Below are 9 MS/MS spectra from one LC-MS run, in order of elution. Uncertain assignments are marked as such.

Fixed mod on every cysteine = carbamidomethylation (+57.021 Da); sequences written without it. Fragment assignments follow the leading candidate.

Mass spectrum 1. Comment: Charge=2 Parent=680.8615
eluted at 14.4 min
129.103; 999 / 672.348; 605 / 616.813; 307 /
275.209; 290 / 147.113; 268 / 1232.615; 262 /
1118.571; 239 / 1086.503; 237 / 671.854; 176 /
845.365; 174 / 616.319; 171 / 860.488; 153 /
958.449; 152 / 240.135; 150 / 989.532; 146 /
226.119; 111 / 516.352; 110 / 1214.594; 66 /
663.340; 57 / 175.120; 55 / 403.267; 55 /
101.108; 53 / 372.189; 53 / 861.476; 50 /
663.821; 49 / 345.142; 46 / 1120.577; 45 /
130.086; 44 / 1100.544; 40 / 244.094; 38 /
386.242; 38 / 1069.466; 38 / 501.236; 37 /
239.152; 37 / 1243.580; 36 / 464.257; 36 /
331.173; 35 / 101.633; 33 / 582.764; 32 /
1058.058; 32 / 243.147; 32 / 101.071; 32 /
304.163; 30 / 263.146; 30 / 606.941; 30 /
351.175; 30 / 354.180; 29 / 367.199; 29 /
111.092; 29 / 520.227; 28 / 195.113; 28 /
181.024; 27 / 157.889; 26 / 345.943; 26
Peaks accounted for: {"147.113": "y(1) +K", "275.209": "y(2) +K", "403.267": "y(3) +Q", "516.352": "y(4) +I", "860.488": "y(7) +SQE", "989.532": "y(8) +E", "1118.571": "y(9) +E", "1232.615": "y(10) +N", "616.813": "y(10) 2+", "243.147": "b(2) +KN", "372.189": "b(3) +E", "501.236": "b(4) +E", "845.365": "b(7) +SQE", "958.449": "b(8) +I", "1086.503": "b(9) +Q", "1214.594": "b(10) +K", "129.103": "y(1)-H2O", "130.086": "y(1)-NH3", "386.242": "y(3)-NH3", "226.119": "b(2)-NH3", "354.180": "b(3)-H2O", "101.108": "a(1)", "671.854": "precursor-H2O 2+", "672.348": "precursor-NH3 2+", "244.094": "internal-NE", "345.142": "internal-ESQ", "101.071": "Q immonium"}
Proposed sequence: KNEESQEIQKK
Confidence: 0.99
Next best: -

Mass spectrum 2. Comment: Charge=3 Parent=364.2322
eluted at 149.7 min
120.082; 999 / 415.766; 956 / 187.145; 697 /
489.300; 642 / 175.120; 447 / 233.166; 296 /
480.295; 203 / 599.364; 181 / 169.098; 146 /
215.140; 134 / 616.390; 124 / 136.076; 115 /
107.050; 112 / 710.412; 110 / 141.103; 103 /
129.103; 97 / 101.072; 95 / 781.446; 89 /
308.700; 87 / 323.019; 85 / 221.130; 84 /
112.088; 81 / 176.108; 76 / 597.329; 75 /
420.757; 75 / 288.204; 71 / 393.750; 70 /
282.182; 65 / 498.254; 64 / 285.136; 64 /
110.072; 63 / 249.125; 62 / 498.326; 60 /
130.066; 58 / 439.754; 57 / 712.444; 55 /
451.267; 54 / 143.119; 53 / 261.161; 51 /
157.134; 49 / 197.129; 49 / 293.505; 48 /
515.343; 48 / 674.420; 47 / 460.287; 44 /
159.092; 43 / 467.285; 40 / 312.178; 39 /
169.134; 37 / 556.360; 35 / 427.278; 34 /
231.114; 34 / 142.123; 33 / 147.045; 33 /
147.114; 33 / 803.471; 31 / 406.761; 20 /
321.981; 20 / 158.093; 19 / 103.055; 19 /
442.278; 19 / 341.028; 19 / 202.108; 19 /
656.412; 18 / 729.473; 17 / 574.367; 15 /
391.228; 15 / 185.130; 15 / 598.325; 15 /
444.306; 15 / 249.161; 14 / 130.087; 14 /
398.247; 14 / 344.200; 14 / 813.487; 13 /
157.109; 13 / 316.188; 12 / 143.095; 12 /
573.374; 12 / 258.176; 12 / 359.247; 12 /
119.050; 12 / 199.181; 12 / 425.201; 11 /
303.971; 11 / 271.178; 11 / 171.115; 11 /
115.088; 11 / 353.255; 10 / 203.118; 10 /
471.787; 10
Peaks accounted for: {"175.120": "y(1) +R", "444.306": "y(3) +LR", "515.343": "y(4) +A", "258.176": "y(4) 2+", "616.390": "y(5) +T", "308.700": "y(5) 2+", "729.473": "y(6) +L", "415.766": "y(7) 2+ +T", "489.300": "y(8) 2+ +F", "261.161": "b(2) +LF", "157.109": "y(1)-H2O", "158.093": "y(1)-NH3", "427.278": "y(3)-NH3", "599.364": "y(5)-NH3", "712.444": "y(6)-NH3", "406.761": "y(7)-H2O 2+", "480.295": "y(8)-H2O 2+", "344.200": "b(3)-H2O", "233.166": "a(2)", "157.134": "internal-AL-CO", "185.130": "internal-AL", "187.145": "internal-TL-CO", "197.129": "internal-TL-H2O", "215.140": "internal-TL", "221.130": "internal-FT-CO", "231.114": "internal-FT-H2O", "249.125": "internal-FT", "316.188": "internal-TLT", "442.278": "internal-TALR", "112.088": "R-NH3 immonium", "120.082": "F immonium"}
Proposed sequence: LFTLTALRR
Confidence: 0.98
Next best: -

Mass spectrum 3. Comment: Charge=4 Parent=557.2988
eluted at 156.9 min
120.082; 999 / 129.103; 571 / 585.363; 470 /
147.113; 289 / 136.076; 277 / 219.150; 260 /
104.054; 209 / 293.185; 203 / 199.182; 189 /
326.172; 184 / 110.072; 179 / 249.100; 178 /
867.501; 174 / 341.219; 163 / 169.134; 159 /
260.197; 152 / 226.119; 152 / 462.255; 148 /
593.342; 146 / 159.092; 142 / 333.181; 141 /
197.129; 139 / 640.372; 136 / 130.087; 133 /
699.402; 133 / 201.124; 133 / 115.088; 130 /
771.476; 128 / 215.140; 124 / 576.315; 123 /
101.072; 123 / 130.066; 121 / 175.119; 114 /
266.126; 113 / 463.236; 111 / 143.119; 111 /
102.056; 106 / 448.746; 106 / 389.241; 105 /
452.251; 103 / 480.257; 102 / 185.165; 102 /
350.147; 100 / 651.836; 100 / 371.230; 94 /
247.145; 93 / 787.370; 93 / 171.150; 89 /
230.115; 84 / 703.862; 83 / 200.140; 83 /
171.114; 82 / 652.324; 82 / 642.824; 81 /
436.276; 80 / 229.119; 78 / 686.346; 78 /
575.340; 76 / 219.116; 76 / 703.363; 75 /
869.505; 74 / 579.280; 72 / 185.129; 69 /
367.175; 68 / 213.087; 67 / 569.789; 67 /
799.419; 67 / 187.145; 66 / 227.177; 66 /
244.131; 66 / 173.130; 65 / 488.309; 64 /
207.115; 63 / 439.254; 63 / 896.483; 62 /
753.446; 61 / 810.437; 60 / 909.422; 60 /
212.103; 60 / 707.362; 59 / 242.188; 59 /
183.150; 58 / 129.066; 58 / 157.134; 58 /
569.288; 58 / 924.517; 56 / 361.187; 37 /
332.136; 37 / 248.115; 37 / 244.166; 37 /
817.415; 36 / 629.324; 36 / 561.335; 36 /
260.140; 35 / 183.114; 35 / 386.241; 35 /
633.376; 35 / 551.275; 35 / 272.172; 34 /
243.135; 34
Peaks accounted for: {"147.113": "y(1) +K", "260.197": "y(2) +L", "389.241": "y(3) +E", "488.309": "y(4) +V", "585.363": "y(5) +P", "293.185": "y(5) 2+", "699.402": "y(6) +N", "924.517": "y(8) +PQ", "817.415": "y(14) 2+", "266.126": "b(2) +QH", "367.175": "b(3) +T", "480.257": "b(4) +I", "593.342": "b(5) +L", "651.836": "b(11) 2+", "129.103": "y(1)-H2O", "130.087": "y(1)-NH3", "242.188": "y(2)-H2O", "371.230": "y(3)-H2O", "810.437": "y(7)-NH3", "248.115": "b(2)-H2O", "249.100": "b(2)-NH3", "350.147": "b(3)-NH3", "463.236": "b(4)-NH3", "576.315": "b(5)-NH3", "707.362": "b(6)-NH3", "909.422": "b(8)-NH3", "569.288": "b(10)-H2O 2+", "569.789": "b(10)-NH3 2+", "642.824": "b(11)-H2O 2+", "101.072": "a(1)", "169.134": "internal-PV-CO", "187.145": "internal-TI-CO", "197.129": "internal-PV", "199.182": "internal-IL-CO", "201.124": "internal-VE-CO", "212.103": "internal-NP", "215.140": "internal-TI", "226.119": "internal-PQ", "227.177": "internal-IL", "229.119": "internal-VE", "243.135": "internal-EL", "244.131": "internal-DK", "326.172": "internal-PVE", "439.254": "internal-PVEL", "102.056": "E immonium", "104.054": "M immonium", "110.072": "H immonium", "120.082": "F immonium"}
Proposed sequence: QHTILMSDKTFPQNPVELK
Confidence: 0.99
Next best: -

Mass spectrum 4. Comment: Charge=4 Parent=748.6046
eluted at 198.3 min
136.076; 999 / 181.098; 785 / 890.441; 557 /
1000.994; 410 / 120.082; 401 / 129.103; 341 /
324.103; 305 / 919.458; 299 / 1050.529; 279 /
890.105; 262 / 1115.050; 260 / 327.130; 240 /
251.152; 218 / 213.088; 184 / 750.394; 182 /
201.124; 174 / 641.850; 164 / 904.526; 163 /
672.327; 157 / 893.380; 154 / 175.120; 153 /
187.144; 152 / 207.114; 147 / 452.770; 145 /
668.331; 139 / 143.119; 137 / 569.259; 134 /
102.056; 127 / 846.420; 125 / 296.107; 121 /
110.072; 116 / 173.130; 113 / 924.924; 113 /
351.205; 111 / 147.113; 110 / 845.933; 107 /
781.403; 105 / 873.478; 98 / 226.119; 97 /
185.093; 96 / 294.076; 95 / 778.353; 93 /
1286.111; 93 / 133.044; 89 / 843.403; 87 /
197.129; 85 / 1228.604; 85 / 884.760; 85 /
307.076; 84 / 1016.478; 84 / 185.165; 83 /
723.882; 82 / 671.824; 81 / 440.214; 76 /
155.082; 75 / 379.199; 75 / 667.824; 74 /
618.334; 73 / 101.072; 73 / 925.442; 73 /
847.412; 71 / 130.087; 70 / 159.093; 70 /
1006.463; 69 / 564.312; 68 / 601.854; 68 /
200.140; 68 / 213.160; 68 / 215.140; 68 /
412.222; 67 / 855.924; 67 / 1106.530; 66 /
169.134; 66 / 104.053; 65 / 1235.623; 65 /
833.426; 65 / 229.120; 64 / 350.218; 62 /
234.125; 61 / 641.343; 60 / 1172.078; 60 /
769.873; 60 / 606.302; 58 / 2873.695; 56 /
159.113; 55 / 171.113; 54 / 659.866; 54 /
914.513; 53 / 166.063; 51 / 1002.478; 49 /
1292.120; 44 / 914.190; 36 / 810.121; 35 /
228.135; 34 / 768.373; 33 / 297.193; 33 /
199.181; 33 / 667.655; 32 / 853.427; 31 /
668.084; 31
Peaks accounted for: {"147.113": "y(1) +K", "601.854": "y(10) 2+", "723.882": "y(12) 2+ +ED", "781.403": "y(13) 2+ +D", "845.933": "y(14) 2+ +E", "919.458": "y(15) 2+ +F", "1000.994": "y(16) 2+ +Y", "667.655": "y(16) 3+", "1050.529": "y(17) 2+ +V", "1115.050": "y(18) 2+ +E", "1228.604": "y(20) 2+ +NL", "1286.111": "y(21) 2+ +D", "890.105": "y(22) 3+ +P", "324.103": "b(2) +YC", "129.103": "y(1)-H2O", "130.087": "y(1)-NH3", "200.140": "y(2)-H2O", "201.124": "y(2)-NH3", "297.193": "y(3)-H2O", "1106.530": "y(18)-NH3 2+", "296.107": "a(2)", "327.130": "internal-PDN", "440.214": "internal-PDNL", "569.259": "internal-PDNLE", "668.331": "internal-PDNLEV", "102.056": "E immonium", "120.082": "F immonium", "133.044": "C(cam) immonium", "136.076": "Y immonium", "890.441": "y(22) 3+ 13C"}
Proposed sequence: YCPDNLEVYFEDEDRAELYRVPAK
Confidence: 0.99
Next best: -

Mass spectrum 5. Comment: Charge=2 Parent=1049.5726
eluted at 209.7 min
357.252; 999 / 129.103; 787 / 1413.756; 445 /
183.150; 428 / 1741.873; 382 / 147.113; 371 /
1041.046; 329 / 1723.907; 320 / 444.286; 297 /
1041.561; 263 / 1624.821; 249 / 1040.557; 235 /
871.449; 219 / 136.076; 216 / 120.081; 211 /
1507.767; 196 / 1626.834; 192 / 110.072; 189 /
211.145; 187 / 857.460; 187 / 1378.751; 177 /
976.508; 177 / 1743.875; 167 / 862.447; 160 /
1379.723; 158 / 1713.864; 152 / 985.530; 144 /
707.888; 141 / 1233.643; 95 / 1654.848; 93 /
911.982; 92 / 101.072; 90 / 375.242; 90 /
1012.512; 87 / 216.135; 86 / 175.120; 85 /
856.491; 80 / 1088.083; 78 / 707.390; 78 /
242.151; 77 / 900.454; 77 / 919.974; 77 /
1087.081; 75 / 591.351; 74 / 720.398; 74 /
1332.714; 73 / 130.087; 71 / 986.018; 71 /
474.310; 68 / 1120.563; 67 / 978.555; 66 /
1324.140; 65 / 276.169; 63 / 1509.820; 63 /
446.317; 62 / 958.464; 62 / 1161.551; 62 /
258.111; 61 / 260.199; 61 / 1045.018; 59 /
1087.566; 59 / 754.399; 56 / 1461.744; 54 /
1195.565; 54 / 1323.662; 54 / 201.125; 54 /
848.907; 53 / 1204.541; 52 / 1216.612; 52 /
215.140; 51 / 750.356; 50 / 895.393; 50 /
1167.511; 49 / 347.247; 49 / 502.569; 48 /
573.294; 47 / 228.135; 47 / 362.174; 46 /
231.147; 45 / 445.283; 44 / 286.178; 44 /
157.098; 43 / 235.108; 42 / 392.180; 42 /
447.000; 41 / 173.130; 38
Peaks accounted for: {"147.113": "y(1) +K", "260.199": "y(2) +L", "357.252": "y(3) +P", "444.286": "y(4) +S", "591.351": "y(5) +F", "720.398": "y(6) +E", "1120.563": "y(9) +RED", "1233.643": "y(10) +L", "1332.714": "y(11) +V", "1461.744": "y(12) +E", "1624.821": "y(13) +Y", "1723.907": "y(14) +V", "862.447": "y(14) 2+", "911.982": "y(15) 2+ +V", "985.530": "y(16) 2+ +F", "276.169": "b(2) +KF", "375.242": "b(3) +V", "474.310": "b(4) +V", "978.555": "b(8)", "1378.751": "b(11) +RED", "1507.767": "b(12) +E", "754.399": "b(12) 2+", "1654.848": "b(13) +F", "1741.873": "b(14) +S", "871.449": "b(14) 2+", "919.974": "b(15) 2+ +P", "976.508": "b(16) 2+ +L", "129.103": "y(1)-H2O", "130.087": "y(1)-NH3", "1216.612": "y(10)-NH3", "347.247": "a(3)", "446.317": "a(4)", "1040.557": "precursor-H2O 2+", "1041.046": "precursor-NH3 2+", "183.150": "internal-PL-CO", "211.145": "internal-PL", "235.108": "internal-FS", "392.180": "internal-VYE", "120.081": "F immonium", "136.076": "Y immonium"}
Proposed sequence: KFVVYEVLREDEFSPLK
Confidence: 0.99
Next best: -

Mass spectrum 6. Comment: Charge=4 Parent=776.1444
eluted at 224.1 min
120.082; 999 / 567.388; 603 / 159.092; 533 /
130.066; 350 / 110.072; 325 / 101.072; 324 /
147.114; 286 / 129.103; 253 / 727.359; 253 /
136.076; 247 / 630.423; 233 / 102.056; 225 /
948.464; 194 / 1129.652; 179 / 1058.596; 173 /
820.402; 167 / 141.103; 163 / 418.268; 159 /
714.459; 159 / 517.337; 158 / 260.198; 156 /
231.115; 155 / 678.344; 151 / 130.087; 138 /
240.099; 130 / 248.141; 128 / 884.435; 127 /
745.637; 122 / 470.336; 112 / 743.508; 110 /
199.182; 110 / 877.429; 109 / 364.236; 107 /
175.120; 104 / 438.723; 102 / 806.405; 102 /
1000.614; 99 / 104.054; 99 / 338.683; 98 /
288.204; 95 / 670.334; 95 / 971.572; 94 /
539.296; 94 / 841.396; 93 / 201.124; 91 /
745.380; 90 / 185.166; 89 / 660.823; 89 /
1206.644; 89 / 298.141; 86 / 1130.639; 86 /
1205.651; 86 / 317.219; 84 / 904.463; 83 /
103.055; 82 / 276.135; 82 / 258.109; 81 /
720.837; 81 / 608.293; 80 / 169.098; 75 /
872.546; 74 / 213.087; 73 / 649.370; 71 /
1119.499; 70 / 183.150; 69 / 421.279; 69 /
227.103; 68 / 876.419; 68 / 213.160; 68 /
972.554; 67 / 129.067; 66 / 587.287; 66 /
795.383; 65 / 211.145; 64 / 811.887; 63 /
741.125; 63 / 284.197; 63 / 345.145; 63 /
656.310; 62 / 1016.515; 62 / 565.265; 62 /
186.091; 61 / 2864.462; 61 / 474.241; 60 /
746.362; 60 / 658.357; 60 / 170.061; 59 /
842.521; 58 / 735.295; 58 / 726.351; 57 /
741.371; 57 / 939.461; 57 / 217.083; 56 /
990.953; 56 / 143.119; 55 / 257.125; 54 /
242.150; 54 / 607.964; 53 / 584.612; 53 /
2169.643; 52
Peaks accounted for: {"147.114": "y(1) +K", "260.198": "y(2) +L", "470.336": "y(4) +PL", "567.388": "y(5) +P", "284.197": "y(5) 2+", "714.459": "y(6) +F", "842.521": "y(7) +Q", "971.572": "y(8) +E", "1058.596": "y(9) +S", "1205.651": "y(10) +F", "939.461": "y(15) 2+", "364.236": "b(3) +ILH", "670.334": "b(12) 2+", "727.359": "b(13) 2+ +N", "820.402": "b(14) 2+ +W", "884.435": "b(15) 2+ +Q", "129.103": "y(1)-H2O", "130.087": "y(1)-NH3", "539.296": "b(10)-H2O 2+", "1206.644": "b(11)-H2O", "811.887": "b(14)-NH3 2+", "199.182": "a(2)", "101.072": "Q immonium", "102.056": "E immonium", "110.072": "H immonium", "120.082": "F immonium", "159.092": "W immonium"}
Proposed sequence: ILHGFKDQVGEDNWQQ(deam)FSEQFPPLLK
Confidence: 0.55
Next best: ILHGFKDQVGEDNWQQFSEQFPPLLK via the M+1 peak (0.35); ILHGFKDQVGEDNWQ(deam)QFSEQFPPLLK (0.05)

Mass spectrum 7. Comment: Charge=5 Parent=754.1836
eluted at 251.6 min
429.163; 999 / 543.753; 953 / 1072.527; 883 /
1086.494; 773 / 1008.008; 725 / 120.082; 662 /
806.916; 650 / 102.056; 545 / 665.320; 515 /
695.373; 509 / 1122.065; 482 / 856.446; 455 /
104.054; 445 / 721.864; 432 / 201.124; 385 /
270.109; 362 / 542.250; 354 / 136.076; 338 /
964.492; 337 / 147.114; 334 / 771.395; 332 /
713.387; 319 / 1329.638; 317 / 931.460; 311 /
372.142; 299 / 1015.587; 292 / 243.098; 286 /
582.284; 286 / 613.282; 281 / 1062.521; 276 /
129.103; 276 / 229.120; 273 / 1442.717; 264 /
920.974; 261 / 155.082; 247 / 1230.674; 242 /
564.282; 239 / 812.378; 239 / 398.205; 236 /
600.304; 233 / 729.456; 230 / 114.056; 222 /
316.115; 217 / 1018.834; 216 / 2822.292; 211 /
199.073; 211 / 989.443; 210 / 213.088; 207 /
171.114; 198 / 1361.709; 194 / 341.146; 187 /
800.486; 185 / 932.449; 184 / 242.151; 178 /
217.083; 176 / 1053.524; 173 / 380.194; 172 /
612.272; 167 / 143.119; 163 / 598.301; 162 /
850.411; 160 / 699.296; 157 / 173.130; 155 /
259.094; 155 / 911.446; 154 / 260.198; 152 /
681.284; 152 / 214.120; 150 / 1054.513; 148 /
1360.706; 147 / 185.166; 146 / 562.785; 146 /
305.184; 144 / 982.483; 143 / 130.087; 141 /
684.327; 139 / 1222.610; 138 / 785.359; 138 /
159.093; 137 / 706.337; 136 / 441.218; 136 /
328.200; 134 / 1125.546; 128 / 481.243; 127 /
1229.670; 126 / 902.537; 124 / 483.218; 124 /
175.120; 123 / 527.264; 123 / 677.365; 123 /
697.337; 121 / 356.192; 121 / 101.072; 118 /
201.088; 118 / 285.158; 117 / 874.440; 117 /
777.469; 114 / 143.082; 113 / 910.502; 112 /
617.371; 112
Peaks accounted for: {"147.114": "y(1) +K", "305.184": "y(3) +SA", "1125.546": "y(10)", "1329.638": "y(12) +GF", "665.320": "y(12) 2+", "1442.717": "y(13) +I", "721.864": "y(13) 2+", "771.395": "y(14) 2+ +V", "806.916": "y(15) 2+ +A", "856.446": "y(16) 2+ +V", "920.974": "y(17) 2+ +E", "964.492": "y(18) 2+ +S", "1008.008": "y(19) 2+ +S", "1072.527": "y(20) 2+ +E", "1122.065": "y(21) 2+ +V", "1018.834": "y(30) 3+", "1222.610": "y(37) 3+", "398.205": "b(5)", "600.304": "b(7) +TT", "713.387": "b(8) +L", "982.483": "b(11) +PDG", "1053.524": "b(12) +A", "129.103": "y(1)-H2O", "130.087": "y(1)-NH3", "201.124": "y(2)-NH3", "380.194": "b(5)-H2O", "481.243": "b(6)-H2O", "582.284": "b(7)-H2O", "695.373": "b(8)-H2O", "214.120": "internal-AAA", "270.109": "internal-PDG", "341.146": "internal-PDGA", "483.218": "internal-PDGAAA", "102.056": "E immonium", "120.082": "F immonium"}
Proposed sequence: TGPAATTLPDGAAAESLVESSEVAVIGFFKDVESDSAK
Confidence: 0.99
Next best: -

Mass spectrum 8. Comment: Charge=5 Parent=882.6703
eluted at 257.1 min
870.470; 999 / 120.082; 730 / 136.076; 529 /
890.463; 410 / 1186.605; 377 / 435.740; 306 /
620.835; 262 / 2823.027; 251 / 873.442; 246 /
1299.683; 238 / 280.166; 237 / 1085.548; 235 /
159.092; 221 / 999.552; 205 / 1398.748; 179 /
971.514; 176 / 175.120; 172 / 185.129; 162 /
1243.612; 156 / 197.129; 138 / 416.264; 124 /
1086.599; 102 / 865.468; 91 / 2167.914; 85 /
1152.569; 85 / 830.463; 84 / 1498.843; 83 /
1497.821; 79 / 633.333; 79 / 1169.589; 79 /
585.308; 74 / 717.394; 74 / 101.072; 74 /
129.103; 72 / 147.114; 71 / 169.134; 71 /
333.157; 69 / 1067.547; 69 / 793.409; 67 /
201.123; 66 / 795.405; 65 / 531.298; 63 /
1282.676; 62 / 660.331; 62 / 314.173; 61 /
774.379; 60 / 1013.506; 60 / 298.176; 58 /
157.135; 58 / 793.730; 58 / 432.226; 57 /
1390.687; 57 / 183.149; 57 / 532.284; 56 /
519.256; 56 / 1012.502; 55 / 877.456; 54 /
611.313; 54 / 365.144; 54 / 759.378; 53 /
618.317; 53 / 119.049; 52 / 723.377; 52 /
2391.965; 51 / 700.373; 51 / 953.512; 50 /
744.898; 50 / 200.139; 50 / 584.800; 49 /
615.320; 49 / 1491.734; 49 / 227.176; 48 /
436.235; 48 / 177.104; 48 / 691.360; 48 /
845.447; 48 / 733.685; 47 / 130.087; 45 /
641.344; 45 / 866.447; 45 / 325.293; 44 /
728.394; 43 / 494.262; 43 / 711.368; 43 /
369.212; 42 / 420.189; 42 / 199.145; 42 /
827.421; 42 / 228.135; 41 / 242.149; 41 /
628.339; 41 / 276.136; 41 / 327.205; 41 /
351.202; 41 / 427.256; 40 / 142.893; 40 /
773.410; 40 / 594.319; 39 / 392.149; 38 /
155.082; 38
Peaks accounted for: {"175.120": "y(1) +R", "416.264": "y(3) +QL", "531.298": "y(4) +D", "660.331": "y(5) +E", "773.410": "y(6) +L", "870.470": "y(7) +P", "435.740": "y(7) 2+", "971.514": "y(8) +T", "1085.548": "y(9) +N", "1186.605": "y(10) +T", "1299.683": "y(11) +L", "1398.748": "y(12) +V", "1497.821": "y(13) +V", "185.129": "b(2) +LA", "314.173": "b(3) +E", "427.256": "b(4) +L", "628.339": "b(6) +NS", "890.463": "b(8) +YV", "1086.599": "b(10) +PV", "953.512": "y(8)-H2O", "1067.547": "y(9)-H2O", "1169.589": "y(10)-NH3", "584.800": "y(10)-H2O 2+", "1282.676": "y(11)-NH3", "641.344": "y(11)-H2O 2+", "691.360": "y(12)-NH3 2+", "999.552": "y(18)-H2O 2+", "611.313": "b(6)-NH3", "774.379": "b(7)-NH3", "873.442": "b(8)-NH3", "157.135": "a(2)", "155.082": "internal-GP", "169.134": "internal-VP-CO", "197.129": "internal-VP", "199.145": "internal-VV", "200.139": "internal-LN-CO", "201.123": "internal-VT", "228.135": "internal-LN", "242.149": "internal-QL", "276.136": "internal-FQ", "280.166": "internal-PVT-H2O", "298.176": "internal-PVT", "327.205": "internal-QVV", "333.157": "internal-GFQ", "365.144": "internal-NSY", "369.212": "internal-PVTA", "392.149": "internal-EDF", "420.189": "internal-SGFQ", "432.226": "internal-GFQV", "101.072": "Q immonium", "120.082": "F immonium", "136.076": "Y immonium"}
Proposed sequence: LAELNSYVPVTAYTGPLVEDFLSGFQVVVLTNTPLEDQLR via the M+1 peak
Confidence: 0.85
Next best: -

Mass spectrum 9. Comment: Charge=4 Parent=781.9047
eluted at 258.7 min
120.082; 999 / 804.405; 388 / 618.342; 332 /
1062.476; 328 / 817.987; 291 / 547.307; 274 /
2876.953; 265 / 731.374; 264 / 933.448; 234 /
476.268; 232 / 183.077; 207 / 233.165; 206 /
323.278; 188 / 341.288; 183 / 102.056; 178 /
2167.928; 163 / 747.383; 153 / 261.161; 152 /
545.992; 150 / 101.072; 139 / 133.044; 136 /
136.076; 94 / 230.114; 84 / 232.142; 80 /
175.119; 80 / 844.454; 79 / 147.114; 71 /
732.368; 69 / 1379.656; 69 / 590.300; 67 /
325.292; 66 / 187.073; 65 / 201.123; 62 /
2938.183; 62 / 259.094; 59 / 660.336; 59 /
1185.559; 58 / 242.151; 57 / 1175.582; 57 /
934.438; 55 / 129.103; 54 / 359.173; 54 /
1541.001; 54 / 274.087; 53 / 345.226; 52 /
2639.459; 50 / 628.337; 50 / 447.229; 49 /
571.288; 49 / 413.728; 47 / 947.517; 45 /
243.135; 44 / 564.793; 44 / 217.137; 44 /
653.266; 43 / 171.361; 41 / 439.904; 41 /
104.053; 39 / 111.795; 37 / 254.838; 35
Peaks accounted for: {"175.119": "y(1) +R", "232.142": "y(2) +G", "345.226": "y(3) +L", "476.268": "y(4) +M", "547.307": "y(5) +A", "618.342": "y(6) +A", "747.383": "y(7) +E", "804.405": "y(8) +G", "933.448": "y(9) +E", "1062.476": "y(10) +E", "1175.582": "y(11) +I", "1379.656": "y(13) +GF", "261.161": "b(2) +LF", "447.229": "b(4) +AD", "660.336": "b(7) +AAA", "731.374": "b(8) +A", "844.454": "b(9) +L", "571.288": "b(6)-H2O", "233.165": "a(2)", "187.073": "internal-AD", "230.114": "internal-QT", "242.151": "internal-LQ", "243.135": "internal-IE", "259.094": "internal-EE", "101.072": "Q immonium", "102.056": "E immonium", "104.053": "M immonium", "120.082": "F immonium"}
Proposed sequence: LFADAAAALQGFQTQVLGFIEEGEAAMLGR
Confidence: 0.99
Next best: -

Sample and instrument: This one is from Homo sapiens. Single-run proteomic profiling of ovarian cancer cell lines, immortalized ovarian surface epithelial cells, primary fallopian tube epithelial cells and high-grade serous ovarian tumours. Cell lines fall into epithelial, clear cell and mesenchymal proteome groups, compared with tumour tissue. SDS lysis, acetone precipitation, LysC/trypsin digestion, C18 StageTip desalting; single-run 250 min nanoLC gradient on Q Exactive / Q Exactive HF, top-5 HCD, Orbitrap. The sample: material: cell line; strain: TYKNU. The enzyme used for digestion was trypsin. The spectra were recorded with HCD fragmentation.